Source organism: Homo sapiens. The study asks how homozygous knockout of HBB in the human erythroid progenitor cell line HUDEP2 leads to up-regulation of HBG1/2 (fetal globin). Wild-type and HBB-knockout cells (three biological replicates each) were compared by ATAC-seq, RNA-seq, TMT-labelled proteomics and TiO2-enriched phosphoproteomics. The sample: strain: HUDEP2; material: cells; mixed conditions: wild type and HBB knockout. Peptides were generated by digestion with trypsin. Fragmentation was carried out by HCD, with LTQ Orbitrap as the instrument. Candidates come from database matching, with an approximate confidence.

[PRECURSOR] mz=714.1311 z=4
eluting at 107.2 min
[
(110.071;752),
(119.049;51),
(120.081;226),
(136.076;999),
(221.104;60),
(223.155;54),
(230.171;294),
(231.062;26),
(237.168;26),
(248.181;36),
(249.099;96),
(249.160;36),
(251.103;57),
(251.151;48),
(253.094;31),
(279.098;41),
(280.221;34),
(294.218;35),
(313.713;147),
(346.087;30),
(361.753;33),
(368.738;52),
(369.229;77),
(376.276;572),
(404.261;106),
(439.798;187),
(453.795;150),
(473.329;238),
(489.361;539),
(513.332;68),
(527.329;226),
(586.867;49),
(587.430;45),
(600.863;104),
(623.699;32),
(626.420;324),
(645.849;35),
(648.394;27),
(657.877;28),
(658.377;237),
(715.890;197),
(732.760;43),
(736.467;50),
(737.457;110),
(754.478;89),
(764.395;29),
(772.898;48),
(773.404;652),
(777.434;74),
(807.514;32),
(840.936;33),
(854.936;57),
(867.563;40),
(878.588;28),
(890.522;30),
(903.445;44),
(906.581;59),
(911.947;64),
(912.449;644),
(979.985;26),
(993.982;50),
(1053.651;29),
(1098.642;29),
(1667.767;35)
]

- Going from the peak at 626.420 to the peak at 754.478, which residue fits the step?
  A gap of 128.058 fits glutamine (Q), residue mass 128.059.

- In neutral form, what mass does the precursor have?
  First m/z − 1.00728, then × 4: 2852.495 Da.

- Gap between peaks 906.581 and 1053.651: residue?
  Gap of 147.070 observed, consistent with residue mass 147.068 for phenylalanine (F).

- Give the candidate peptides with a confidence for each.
  [TMT6plex]-K[TMT6plex]YGVFFDDDYDYLQHLK[TMT6plex] (confidence 99%)

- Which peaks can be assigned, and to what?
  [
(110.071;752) [imm. H],
(119.049;51) [unassigned],
(120.081;226) [imm. F],
(136.076;999) [imm. Y],
(221.104;60) [unassigned],
(223.155;54) [internal HL-CO],
(230.171;294) [tag ion],
(231.062;26) [internal DD],
(237.168;26) [unassigned],
(248.181;36) [unassigned],
(249.099;96) [unassigned],
(249.160;36) [unassigned],
(251.103;57) [internal DY-CO],
(251.151;48) [internal HL],
(253.094;31) [unassigned],
(279.098;41) [internal DY],
(280.221;34) [unassigned],
(294.218;35) [b1(2+)],
(313.713;147) [y3(2+)],
(346.087;30) [internal DDD],
(361.753;33) [unassigned],
(368.738;52) [unassigned],
(369.229;77) [y4-NH3(2+)],
(376.276;572) [y1],
(404.261;106) [b3(2+)],
(439.798;187) [unassigned],
(453.795;150) [b4(2+)],
(473.329;238) [unassigned],
(489.361;539) [y2],
(513.332;68) [unassigned],
(527.329;226) [b5(2+)],
(586.867;49) [unassigned],
(587.430;45) [b1],
(600.863;104) [b6(2+)],
(623.699;32) [unassigned],
(626.420;324) [y3],
(645.849;35) [unassigned],
(648.394;27) [unassigned],
(657.877;28) [unassigned],
(658.377;237) [b7(2+)],
(715.890;197) [b8(2+)],
(732.760;43) [unassigned],
(736.467;50) [y4-H2O],
(737.457;110) [y4-NH3],
(754.478;89) [y4],
(764.395;29) [b9-H2O(2+)],
(772.898;48) [unassigned],
(773.404;652) [b9(2+)],
(777.434;74) [unassigned],
(807.514;32) [b3],
(840.936;33) [unassigned],
(854.936;57) [b10(2+)],
(867.563;40) [y5],
(878.588;28) [a4],
(890.522;30) [unassigned],
(903.445;44) [b11-H2O(2+)],
(906.581;59) [b4],
(911.947;64) [unassigned],
(912.449;644) [b11(2+)],
(979.985;26) [unassigned],
(993.982;50) [b12(2+)],
(1053.651;29) [b5],
(1098.642;29) [unassigned],
(1667.767;35) [unassigned]
]

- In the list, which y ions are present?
  y1, y2, y3, y4 and y5.

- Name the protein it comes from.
  Protein LTV1 homolog (LTV1, Q96GA3), residues 57 to 73.

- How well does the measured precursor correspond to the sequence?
  Theoretical m/z 714.1321; mass error -1.4 ppm.

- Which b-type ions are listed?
  b1, b3, b4, b5, b6, b7, b8, b9, b10, b11 and b12.